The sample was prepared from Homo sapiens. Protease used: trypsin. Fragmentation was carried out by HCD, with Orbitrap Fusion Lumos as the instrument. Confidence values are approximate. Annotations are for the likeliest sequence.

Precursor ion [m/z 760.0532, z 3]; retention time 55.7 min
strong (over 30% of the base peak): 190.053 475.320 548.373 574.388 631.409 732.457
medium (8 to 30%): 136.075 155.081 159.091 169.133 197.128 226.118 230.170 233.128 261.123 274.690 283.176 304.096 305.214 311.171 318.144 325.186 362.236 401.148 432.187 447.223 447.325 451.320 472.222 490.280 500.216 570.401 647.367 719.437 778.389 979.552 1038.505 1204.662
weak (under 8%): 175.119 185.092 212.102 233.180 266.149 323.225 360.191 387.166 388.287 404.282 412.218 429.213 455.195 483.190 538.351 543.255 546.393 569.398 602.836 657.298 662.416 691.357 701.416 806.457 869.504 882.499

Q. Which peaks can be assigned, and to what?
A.
- 451.320: y(1) +K(+304.21)
- 548.373: y(2) +P
- 274.690: y(2)++
- 662.416: y(3) +N
- 719.437: y(4) +G
- 882.499: y(5) +Y
- 979.552: y(6) +P
- 490.280: y(6)++
- 1204.662: y(9) +PGA
- 602.836: y(9)++
- 190.053: b(1) +(+42.01)-M(+15.99)
- 304.096: b(2) +N
- 401.148: b(3) +P
- 500.216: b(4) +V
- 483.190: b(4)-NH3
- 472.222: a(4)
- 226.118: int(PGA)
- 311.171: int(NPV)
- 318.144: int(PYG)
- 325.186: int(PVQ)
- 360.191: int(PVY)
- 412.218: int(SPVQ)
- 432.187: int(PYGN)
- 447.223: int(PVYS)
- 543.255: int(PGAPYG)
- 136.075: Imm-Y
- 305.214: tag ion

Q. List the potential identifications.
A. (+42.01)-M(+15.99)NPVYSPVQPGAPYGNPK(+304.21)
Conf.: 99%

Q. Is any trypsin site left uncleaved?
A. Zero.

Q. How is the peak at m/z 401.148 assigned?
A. Peak at m/z 401.148, assigned b(3): the first 3 residues (MNP), charge 1+.

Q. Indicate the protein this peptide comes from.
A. Protein FAM168A (FAM168A, Q92567), residues 1 to 18.

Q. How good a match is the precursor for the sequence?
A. The calculated m/z is 760.0548, so the error is -2.0 ppm.